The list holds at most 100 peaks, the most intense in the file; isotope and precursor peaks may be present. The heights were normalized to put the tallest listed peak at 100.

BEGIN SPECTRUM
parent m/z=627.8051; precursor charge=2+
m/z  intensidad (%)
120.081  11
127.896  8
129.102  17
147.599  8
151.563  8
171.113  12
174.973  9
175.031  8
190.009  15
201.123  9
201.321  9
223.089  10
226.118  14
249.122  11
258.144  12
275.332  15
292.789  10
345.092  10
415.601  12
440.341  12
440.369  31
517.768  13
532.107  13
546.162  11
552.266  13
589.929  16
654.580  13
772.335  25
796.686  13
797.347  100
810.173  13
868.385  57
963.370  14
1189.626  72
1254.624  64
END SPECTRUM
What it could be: {"VSSLAGGMFEEK": "90%"}
Modified residues: none; Monoisotopic mass: 1253.5962 Da; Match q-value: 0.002; Neutral mass: 1253.596 Da; Order not shown by the fragments: V1-L4, G6-M8, F9-K12
Assigned peaks: 552.266 is y4; 797.347 is y7; 868.385 is y8; 129.102 is y1-H2O; 258.144 is y2-H2O; 120.081 is immonium F

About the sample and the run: Species sampled: Arabidopsis thaliana. The sample: strain: Col-0; extract: anti-YFP co-immunoprecipitate. Proteolysis: trypsin. Instrument of acquisition: Q Exactive. Charge deconvolution was applied to those fragments whose charge was readable.